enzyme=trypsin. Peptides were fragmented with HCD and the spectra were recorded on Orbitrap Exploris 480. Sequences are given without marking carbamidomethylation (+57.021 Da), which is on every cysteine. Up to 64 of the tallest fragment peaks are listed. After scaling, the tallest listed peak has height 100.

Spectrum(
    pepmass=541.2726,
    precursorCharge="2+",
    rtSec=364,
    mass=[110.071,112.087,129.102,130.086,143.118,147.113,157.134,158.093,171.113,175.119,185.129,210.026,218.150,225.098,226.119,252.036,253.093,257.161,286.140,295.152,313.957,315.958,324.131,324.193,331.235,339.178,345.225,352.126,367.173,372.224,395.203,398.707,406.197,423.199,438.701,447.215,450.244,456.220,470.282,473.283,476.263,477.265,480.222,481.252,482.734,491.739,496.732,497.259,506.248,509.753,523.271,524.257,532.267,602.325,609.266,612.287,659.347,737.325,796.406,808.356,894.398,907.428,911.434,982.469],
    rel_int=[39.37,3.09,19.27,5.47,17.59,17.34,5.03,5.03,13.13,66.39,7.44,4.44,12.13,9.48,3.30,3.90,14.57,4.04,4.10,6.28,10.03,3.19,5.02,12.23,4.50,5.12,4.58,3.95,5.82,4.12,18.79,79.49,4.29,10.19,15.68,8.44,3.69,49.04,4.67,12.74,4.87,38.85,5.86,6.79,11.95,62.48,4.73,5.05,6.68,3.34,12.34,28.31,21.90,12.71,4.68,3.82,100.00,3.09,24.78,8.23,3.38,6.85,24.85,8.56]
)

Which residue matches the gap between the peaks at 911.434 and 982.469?
Peak-to-peak difference 71.035; matches alanine (A), residue mass 71.037.

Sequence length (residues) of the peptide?
Residue count: 10.

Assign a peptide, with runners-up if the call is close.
{"VADHGEQAVR": 0.99}

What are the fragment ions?
110.071: imm H
112.087: imm R-17
143.118: a2
158.093: y1-17
171.113: b2
175.119: y1
225.098: internal DH-28
253.093: internal DH
257.161: y2-17
286.140: b3
324.131: internal ADH
345.225: y3
395.203: a4
398.707: y7^2
423.199: b4
447.215: y8-18^2
456.220: y8^2
473.283: y4
480.222: b5
482.734: y9-18^2
491.739: y9^2
532.267: prec-18^2
602.325: y5
609.266: b6
659.347: y6
737.325: b7
796.406: y7
808.356: b8
894.398: y8-17
907.428: b9
911.434: y8
982.469: y9

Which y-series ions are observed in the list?
y1, y3, y4, y5, y6, y7, y8 and y9.

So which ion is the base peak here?
The ion observed at m/z 659.347 is y6. It represents the last 6 residues (GEQAVR), charge 1+.